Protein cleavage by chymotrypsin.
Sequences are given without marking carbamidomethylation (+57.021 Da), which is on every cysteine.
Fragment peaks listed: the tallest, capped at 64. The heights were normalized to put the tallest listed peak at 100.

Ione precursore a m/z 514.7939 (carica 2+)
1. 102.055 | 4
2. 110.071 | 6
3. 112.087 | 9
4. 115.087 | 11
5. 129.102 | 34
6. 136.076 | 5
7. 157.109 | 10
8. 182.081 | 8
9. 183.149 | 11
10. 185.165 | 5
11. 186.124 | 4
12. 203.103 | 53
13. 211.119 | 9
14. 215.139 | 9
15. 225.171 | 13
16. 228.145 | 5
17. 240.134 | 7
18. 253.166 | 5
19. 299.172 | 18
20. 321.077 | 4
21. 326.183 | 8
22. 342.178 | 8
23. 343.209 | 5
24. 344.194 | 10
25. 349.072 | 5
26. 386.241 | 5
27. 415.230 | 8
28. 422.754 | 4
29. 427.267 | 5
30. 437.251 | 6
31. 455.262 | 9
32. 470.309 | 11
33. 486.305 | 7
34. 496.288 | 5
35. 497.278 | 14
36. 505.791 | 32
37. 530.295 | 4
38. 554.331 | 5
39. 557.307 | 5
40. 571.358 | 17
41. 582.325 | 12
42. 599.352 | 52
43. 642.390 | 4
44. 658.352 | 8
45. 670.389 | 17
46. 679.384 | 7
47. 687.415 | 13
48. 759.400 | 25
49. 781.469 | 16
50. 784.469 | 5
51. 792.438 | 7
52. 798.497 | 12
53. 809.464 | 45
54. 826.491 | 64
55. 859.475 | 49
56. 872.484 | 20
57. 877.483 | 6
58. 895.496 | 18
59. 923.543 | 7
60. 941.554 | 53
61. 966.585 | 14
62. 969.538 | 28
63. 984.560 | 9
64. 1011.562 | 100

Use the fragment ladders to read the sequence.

Neutral precursor mass: 1027.573 Da, from m/z 514.7939 at charge 2+.

Reading from the C-terminal end, the y series starts at water plus a proton (19.018):
y2 203.103: +184.085 = possibly P + S
y ion 658.352: +455.249 = a gap that this step does not resolve
y ion 759.400: +101.048 = T
y ion 872.484: +113.084 = L/I
What is left from the last y ion to MH+: 156.10 = R

b series read N-terminus first; origin at a proton (1.007):
b ion 470.309: +469.302 = a gap that this step does not resolve
b ion 599.352: +129.043 = E
b ion 670.389: +71.037 = A
b ion 826.491: +156.102 = R
b ion 923.543: +97.052 = P
Whole peptide (MH+, less water) minus the last b ion: 87.03 = S

Joining the ladders at b 470.309 and y 658.352: 99.07 = V

The matched peptide is RLTVEARPS, calculated mass 1027.577 Da. The ladders do not distinguish L from I.

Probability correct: 99%
Matched peaks:
mz,ion
102.055,E immonium
112.087,R-NH3 immonium
203.103,y2
253.166,b2-NH3
342.178,y3-NH3
470.309,b4
505.791,precursor-H2O 2+
571.358,a5
582.325,b5-NH3
599.352,b5
642.390,a6
658.352,y6
670.389,b6
759.400,y7
798.497,a7
809.464,b7-NH3
826.491,b7
872.484,y8
923.543,b8